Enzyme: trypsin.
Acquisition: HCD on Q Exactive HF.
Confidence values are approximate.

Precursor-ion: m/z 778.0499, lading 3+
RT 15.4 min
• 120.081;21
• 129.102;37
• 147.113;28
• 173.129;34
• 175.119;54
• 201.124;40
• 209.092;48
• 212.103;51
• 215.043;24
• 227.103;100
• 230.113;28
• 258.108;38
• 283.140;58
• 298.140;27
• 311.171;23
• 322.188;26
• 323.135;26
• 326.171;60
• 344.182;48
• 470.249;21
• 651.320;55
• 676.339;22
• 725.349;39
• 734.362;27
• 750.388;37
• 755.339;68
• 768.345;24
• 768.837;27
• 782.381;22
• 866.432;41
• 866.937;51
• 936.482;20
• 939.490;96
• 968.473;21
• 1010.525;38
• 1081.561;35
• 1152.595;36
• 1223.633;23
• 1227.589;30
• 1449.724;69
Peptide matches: {"(ac)-TTVQEPNAPEAAAAPDIHTTAGK": "90%"}
Modifications: acetylation on the N-terminus; Monoisotopic mass: 2331.1343 Da; Mass error: -2.7 ppm; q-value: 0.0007; Precursor neutral mass: 2331.128 Da; Order not fixed by the main ion series: T1-V3, Q4-E5, P6-A8, P9-E10, P15-G22
Peak labels:
m/z 129.102: y1-H2O
m/z 147.113: y1
m/z 212.103: internal TAG-H2O
m/z 227.103: b2-H2O
m/z 230.113: internal TAG
m/z 283.140: internal PNA
m/z 298.140: internal APE
m/z 311.171: internal AAAP
m/z 326.171: b3-H2O
m/z 344.182: b3
m/z 470.249: y9++
m/z 866.432: y18++
m/z 866.937: y18++ M+1
m/z 939.490: y9
m/z 1010.525: y10
m/z 1081.561: y11
m/z 1152.595: y12
m/z 1223.633: y13
m/z 1449.724: y15